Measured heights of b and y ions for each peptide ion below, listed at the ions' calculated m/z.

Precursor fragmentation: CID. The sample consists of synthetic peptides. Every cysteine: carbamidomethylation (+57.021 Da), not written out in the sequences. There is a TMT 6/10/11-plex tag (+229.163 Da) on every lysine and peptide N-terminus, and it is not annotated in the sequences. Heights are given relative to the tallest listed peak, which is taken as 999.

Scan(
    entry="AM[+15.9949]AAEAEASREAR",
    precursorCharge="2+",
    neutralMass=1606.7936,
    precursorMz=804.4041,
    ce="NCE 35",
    peak_list=[
    (689.369, 999, "y6+"),
    (719.360, 999, "b5+"),
    (889.449, 999, "y8+"),
    (1362.652, 999, "b11+")
]
)

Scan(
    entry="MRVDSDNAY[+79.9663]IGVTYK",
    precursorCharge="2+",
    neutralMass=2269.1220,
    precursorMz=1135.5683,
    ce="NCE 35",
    peak_list=[
    (376.276, 130, "y1+"),
    (517.312, 80, "b2+"),
    (539.339, 140, "y2+"),
    (616.380, 50, "b3+"),
    (640.387, 240, "y3+"),
    (681.292, 20, "b9++"),
    (731.407, 769, "b4+"),
    (739.455, 40, "y4+"),
    (766.344, 30, "b11++"),
    (796.477, 320, "y5+"),
    (818.439, 40, "b5+"),
    (877.416, 20, "y13++"),
    (909.561, 170, "y6+"),
    (933.466, 999, "b6+"),
    (947.934, 120, "b14++"),
    (955.467, 70, "y14++"),
    (1047.509, 150, "b7+"),
    (1118.546, 220, "b8+"),
    (1152.590, 50, "y7+"),
    (1223.627, 80, "y8+"),
    (1337.670, 549, "y9+"),
    (1361.576, 70, "b9+"),
    (1452.697, 40, "y10+"),
    (1474.660, 90, "b10+"),
    (1531.681, 30, "b11+"),
    (1539.729, 400, "y11+"),
    (1630.750, 110, "b12+"),
    (1654.756, 40, "y12+"),
    (1753.825, 30, "y13+"),
    (1894.861, 30, "b14+")
]
)

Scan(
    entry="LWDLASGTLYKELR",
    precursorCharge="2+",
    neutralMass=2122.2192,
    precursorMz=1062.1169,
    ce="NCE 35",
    peak_list=[
    (343.254, 110, "b1+"),
    (417.246, 10, "y3+"),
    (529.334, 110, "b2+"),
    (576.353, 10, "y7++"),
    (604.864, 10, "y8++"),
    (644.361, 999, "b3+"),
    (648.380, 20, "y9++"),
    (683.898, 20, "y10++"),
    (740.440, 340, "y11++"),
    (757.445, 240, "b4+"),
    (774.503, 70, "y4+"),
    (797.954, 20, "y12++"),
    (828.482, 240, "b5+"),
    (853.998, 40, "b11++"),
    (890.993, 70, "y13++"),
    (915.514, 130, "b6+"),
    (918.519, 120, "b12++"),
    (937.567, 110, "y5+"),
    (972.535, 70, "b7+"),
    (975.061, 140, "b13++"),
    (1050.651, 50, "y6+"),
    (1073.583, 40, "b8+"),
    (1151.699, 70, "y7+"),
    (1186.667, 30, "b9+"),
    (1208.720, 210, "y8+"),
    (1295.752, 380, "y9+"),
    (1349.730, 70, "b10+"),
    (1366.789, 320, "y10+"),
    (1479.873, 789, "y11+"),
    (1594.900, 170, "y12+"),
    (1706.988, 20, "b11+"),
    (1780.979, 200, "y13+"),
    (1836.031, 90, "b12+"),
    (1949.115, 70, "b13+")
]
)

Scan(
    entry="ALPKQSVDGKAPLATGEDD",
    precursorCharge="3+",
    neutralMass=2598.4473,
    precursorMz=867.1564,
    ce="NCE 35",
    peak_list=[
    (301.207, 30, "b1+"),
    (414.291, 50, "b2+"),
    (435.136, 20, "y4+"),
    (498.834, 30, "b5++"),
    (542.350, 60, "b6++"),
    (591.884, 60, "b7++"),
    (649.398, 999, "b8++"),
    (817.357, 60, "y8+"),
    (856.537, 20, "b10++"),
    (888.395, 10, "y9+"),
    (892.056, 60, "b11++"),
    (996.661, 30, "b5+"),
    (1032.643, 30, "b14++"),
    (1083.693, 20, "b6+"),
    (1093.589, 60, "y17++"),
    (1150.131, 40, "y18++"),
    (1182.761, 30, "b7+"),
    (1297.788, 30, "b8+"),
    (1302.674, 300, "y11+"),
    (1417.701, 30, "y12+")
]
)

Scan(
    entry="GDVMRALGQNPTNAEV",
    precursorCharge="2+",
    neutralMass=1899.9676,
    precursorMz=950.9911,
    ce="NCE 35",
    peak_list=[
    (402.219, 140, "b2+"),
    (501.287, 30, "b3+"),
    (515.289, 10, "b8++"),
    (579.319, 40, "b9++"),
    (630.309, 80, "y6+"),
    (632.328, 30, "b4+"),
    (636.340, 160, "b10++"),
    (684.866, 70, "b11++"),
    (700.851, 30, "y13++"),
    (735.390, 80, "b12++"),
    (744.352, 50, "y7+"),
    (788.429, 60, "b5+"),
    (792.412, 440, "b13++"),
    (827.930, 519, "b14++"),
    (859.466, 60, "b6+"),
    (872.411, 20, "y8+"),
    (892.452, 999, "b15++"),
    (929.432, 40, "y9+"),
    (972.550, 120, "b7+"),
    (1029.571, 50, "b8+"),
    (1042.516, 10, "y10+"),
    (1113.553, 10, "y11+"),
    (1157.630, 130, "b9+"),
    (1269.655, 30, "y12+"),
    (1271.673, 260, "b10+"),
    (1400.695, 30, "y13+"),
    (1469.773, 20, "b12+"),
    (1499.763, 120, "y14+")
]
)

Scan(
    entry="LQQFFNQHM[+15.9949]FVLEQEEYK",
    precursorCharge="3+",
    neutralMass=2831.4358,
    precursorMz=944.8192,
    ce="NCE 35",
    peak_list=[
    (343.254, 81, "b1+"),
    (376.276, 216, "y1+"),
    (471.313, 54, "b2+"),
    (539.339, 243, "y2+"),
    (599.371, 81, "b3+"),
    (633.843, 27, "y8++"),
    (636.838, 540, "b8++"),
    (668.382, 351, "y3+"),
    (707.377, 27, "y9++"),
    (710.356, 459, "b9++"),
    (746.440, 162, "b4+"),
    (780.894, 81, "y10++"),
    (783.890, 783, "b10++"),
    (797.424, 378, "y4+"),
    (833.424, 999, "b11++"),
    (849.424, 216, "y11++"),
    (889.966, 513, "b12++"),
    (893.508, 216, "b5+"),
    (913.453, 783, "y12++"),
    (925.483, 405, "y5+"),
    (954.487, 108, "b13++"),
    (970.475, 27, "y13++"),
    (1007.551, 162, "b6+"),
    (1018.517, 324, "b14++"),
    (1044.009, 27, "y14++"),
    (1054.525, 540, "y6+"),
    (1083.038, 324, "b15++"),
    (1117.543, 54, "y15++"),
    (1135.610, 405, "b7+"),
    (1147.559, 270, "b16++"),
    (1167.609, 810, "y7+"),
    (1229.091, 108, "b17++"),
    (1245.602, 54, "y17++"),
    (1266.678, 243, "y8+"),
    (1272.669, 162, "b8+"),
    (1413.746, 243, "y9+"),
    (1419.704, 27, "b9+"),
    (1560.782, 54, "y10+")
]
)

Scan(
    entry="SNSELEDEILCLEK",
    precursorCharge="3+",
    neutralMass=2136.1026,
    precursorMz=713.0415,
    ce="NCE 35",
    peak_list=[
    (376.276, 566, "y1+"),
    (389.720, 72, "y4++"),
    (446.262, 72, "y5++"),
    (502.804, 51, "y6++"),
    (505.318, 999, "y2+"),
    (518.277, 10, "b3+"),
    (567.326, 330, "y7++"),
    (618.402, 278, "y3+"),
    (624.839, 93, "y8++"),
    (647.320, 51, "b4+"),
    (689.360, 62, "y9++"),
    (760.404, 607, "b5+"),
    (778.433, 391, "y4+"),
    (810.424, 21, "y11++"),
    (889.446, 103, "b6+"),
    (891.517, 154, "y5+"),
    (1004.473, 41, "b7+"),
    (1133.644, 185, "y7+"),
    (1246.600, 154, "b9+"),
    (1248.671, 21, "y8+"),
    (1359.684, 134, "b10+"),
    (1519.715, 10, "b11+")
]
)